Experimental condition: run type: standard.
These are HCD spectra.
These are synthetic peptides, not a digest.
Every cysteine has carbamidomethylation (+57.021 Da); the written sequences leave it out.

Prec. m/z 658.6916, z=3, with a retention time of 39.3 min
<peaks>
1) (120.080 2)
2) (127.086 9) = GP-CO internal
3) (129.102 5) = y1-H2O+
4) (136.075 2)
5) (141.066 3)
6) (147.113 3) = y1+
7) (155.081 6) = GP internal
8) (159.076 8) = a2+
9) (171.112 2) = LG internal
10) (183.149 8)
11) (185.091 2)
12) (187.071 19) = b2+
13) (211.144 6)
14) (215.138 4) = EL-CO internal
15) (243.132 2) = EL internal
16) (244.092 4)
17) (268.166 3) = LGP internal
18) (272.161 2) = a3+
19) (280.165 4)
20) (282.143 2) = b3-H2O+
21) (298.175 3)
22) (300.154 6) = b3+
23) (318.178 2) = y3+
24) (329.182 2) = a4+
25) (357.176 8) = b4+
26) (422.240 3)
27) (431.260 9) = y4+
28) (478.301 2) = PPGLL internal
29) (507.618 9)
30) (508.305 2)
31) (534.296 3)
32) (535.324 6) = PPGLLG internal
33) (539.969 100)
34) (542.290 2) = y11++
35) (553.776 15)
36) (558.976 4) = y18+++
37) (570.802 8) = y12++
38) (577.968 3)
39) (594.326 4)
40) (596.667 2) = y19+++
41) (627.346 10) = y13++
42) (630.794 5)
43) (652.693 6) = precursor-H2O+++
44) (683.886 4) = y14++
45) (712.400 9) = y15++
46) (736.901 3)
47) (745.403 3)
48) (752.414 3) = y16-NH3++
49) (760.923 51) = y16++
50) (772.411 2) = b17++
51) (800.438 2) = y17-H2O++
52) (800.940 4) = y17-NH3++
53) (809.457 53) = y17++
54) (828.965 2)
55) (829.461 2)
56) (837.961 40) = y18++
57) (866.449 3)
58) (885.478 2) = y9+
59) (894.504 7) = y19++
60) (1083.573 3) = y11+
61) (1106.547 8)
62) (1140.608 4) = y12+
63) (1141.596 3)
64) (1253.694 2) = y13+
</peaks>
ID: GELGPPGLLGPTGPKGDIGNK
Match probability: 0.99
Modifications: none
Calculated monoisotopic mass: 1973.0582 Da
Mass error: -2.6 ppm
Intensity explained: 61%
Bonds covered: 13 of 20
Order not shown by the fragments: G1-E2, P11-T12, G13-D17, G19-N20